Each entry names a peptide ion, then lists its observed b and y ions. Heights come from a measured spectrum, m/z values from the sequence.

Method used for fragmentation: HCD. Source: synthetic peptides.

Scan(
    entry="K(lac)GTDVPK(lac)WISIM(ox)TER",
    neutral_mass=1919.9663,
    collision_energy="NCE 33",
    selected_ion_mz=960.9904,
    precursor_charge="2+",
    msms=[(1720.8574, 2, "y14"), (1663.8359, 2, "y13"), (1562.7883, 2, "y12"), (1447.7614, 6, "y11"), (1348.6930, 100, "y10"), (1256.6521, 2, "b10"), (1251.6401, 6, "y9"), (1051.5240, 27, "y8"), (870.4567, 2, "b7"), (865.4448, 21, "y7"), (752.3607, 28, "y6"), (724.3843, 1, "y11²⁺"), (674.8501, 14, "y10²⁺"), (670.3406, 1, "b6"), (665.3287, 5, "y5"), (626.3237, 2, "y9²⁺"), (573.2878, 12, "b5"), (552.2446, 8, "y4"), (474.2195, 58, "b4"), (405.2092, 4, "y3"), (359.1925, 25, "b3"), (304.1616, 7, "y2"), (258.1448, 31, "b2"), (175.1190, 29, "y1")]
)

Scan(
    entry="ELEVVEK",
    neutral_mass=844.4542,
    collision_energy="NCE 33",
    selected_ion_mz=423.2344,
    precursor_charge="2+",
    msms=[(603.3348, 53, "y5"), (474.2922, 29, "y4"), (471.2449, 14, "b4"), (375.2238, 40, "y3"), (372.1765, 9, "b3"), (276.1554, 4, "y2"), (243.1339, 45, "b2"), (147.1128, 100, "y1")]
)

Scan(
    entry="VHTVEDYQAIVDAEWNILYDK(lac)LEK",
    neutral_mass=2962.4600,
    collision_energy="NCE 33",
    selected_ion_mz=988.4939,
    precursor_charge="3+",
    msms=[(1807.9113, 11, "y14"), (1708.8429, 7, "y13"), (1570.7384, 17, "b14"), (1522.7788, 7, "y11"), (1393.7362, 46, "y10"), (1370.6587, 10, "b12"), (1255.6317, 16, "b11"), (1207.6569, 43, "y9"), (1199.5942, 6, "y19²⁺"), (1156.5634, 54, "b10"), (1093.6140, 33, "y8"), (1043.4792, 100, "b9"), (980.5299, 88, "y7"), (972.4421, 40, "b8"), (867.4458, 71, "y6"), (844.3835, 23, "b7"), (797.4116, 9, "y12²⁺"), (721.3515, 5, "b13²⁺"), (704.3825, 38, "y5"), (681.3203, 27, "b6"), (589.3555, 29, "y4"), (566.2933, 6, "b5"), (522.2433, 40, "b9²⁺"), (486.7247, 20, "b8²⁺"), (437.2507, 7, "b4"), (422.6954, 10, "b7²⁺"), (389.2395, 19, "y3"), (338.1823, 15, "b3"), (276.1554, 11, "y2"), (237.1346, 29, "b2"), (147.1128, 31, "y1")]
)

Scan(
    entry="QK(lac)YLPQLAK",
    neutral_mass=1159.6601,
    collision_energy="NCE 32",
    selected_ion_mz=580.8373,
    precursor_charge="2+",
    msms=[(1032.6088, 3, "y8"), (1014.5618, 1, "b8"), (832.4927, 48, "y7"), (830.4407, 2, "b6"), (702.3821, 4, "b5"), (669.4294, 20, "y6"), (556.3453, 100, "y5"), (492.2453, 5, "b3"), (416.7500, 3, "y7²⁺"), (415.7240, 1, "b6²⁺"), (331.2340, 29, "y3"), (329.1819, 10, "b2"), (230.1499, 2, "y4²⁺"), (218.1499, 25, "y2"), (147.1128, 70, "y1")]
)

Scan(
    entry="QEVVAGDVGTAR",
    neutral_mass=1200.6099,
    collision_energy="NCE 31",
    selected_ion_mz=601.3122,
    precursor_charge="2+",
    msms=[(1073.5586, 5, "y11"), (1027.5055, 1, "b11"), (944.5160, 42, "y10"), (855.4207, 1, "b9"), (845.4476, 61, "y9"), (746.3792, 100, "y8"), (699.3308, 1, "b7"), (675.3420, 65, "y7"), (618.3206, 8, "y6"), (584.3038, 8, "b6"), (527.2824, 1, "b5"), (503.2936, 42, "y5"), (472.7616, 1, "y10²⁺"), (456.2453, 4, "b4"), (423.2274, 2, "y9²⁺"), (404.2252, 13, "y4"), (373.6932, 1, "y8²⁺"), (357.1768, 31, "b3"), (347.2037, 1, "y3"), (258.1085, 45, "b2"), (246.1561, 3, "y2"), (175.1190, 14, "y1")]
)